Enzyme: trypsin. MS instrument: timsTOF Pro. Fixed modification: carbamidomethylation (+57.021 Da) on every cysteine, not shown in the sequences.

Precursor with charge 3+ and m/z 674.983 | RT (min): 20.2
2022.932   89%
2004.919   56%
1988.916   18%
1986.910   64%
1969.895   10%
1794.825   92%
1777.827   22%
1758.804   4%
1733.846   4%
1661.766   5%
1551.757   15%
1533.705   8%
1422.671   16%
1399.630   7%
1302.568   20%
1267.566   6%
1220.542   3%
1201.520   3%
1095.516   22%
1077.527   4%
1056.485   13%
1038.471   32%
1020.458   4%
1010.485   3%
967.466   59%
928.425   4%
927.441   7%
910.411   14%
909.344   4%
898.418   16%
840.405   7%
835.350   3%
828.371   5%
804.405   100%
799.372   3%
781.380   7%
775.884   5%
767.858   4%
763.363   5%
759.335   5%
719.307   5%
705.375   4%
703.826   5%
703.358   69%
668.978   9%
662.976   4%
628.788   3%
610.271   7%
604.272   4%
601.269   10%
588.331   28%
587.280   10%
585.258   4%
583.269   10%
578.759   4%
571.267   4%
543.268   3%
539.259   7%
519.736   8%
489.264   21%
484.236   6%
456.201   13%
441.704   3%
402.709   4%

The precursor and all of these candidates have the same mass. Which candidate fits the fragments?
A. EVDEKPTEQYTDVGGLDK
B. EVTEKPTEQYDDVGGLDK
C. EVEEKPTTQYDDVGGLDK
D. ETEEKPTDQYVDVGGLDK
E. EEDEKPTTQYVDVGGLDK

Choice A, EVDEKPTEQYTDVGGLDK. Ion matches (b and y): 17 for A, 5 for B, 5 for C, 4 for D and 4 for E.

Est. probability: 99%
Interpreted peaks: 402.709 -> y8++, 456.201 -> b8-NH3++, 484.236 -> y9++, 489.264 -> y5, 519.736 -> b9-H2O++, 539.259 -> y10-H2O++, 583.269 -> b5-H2O, 588.331 -> y6, 601.269 -> b10-H2O++, 604.272 -> y11-NH3++, 610.271 -> b10++, 668.978 -> p-H2O+++, 703.358 -> y7, 759.335 -> b13-NH3++, 767.858 -> b13++, 775.884 -> y14++, 781.380 -> b7-H2O, 799.372 -> b7, 804.405 -> y8, 840.405 -> y15++, 910.411 -> b8-H2O, 928.425 -> b8, 967.466 -> y9, 1038.471 -> b9-H2O, 1056.485 -> b9, 1077.527 -> y10-H2O, 1095.516 -> y10, 1201.520 -> b10-H2O, 1302.568 -> b11-H2O, 1422.671 -> y13, 1661.766 -> y15-H2O, 1777.827 -> y16-NH3, 1794.825 -> y16, 2022.932 -> p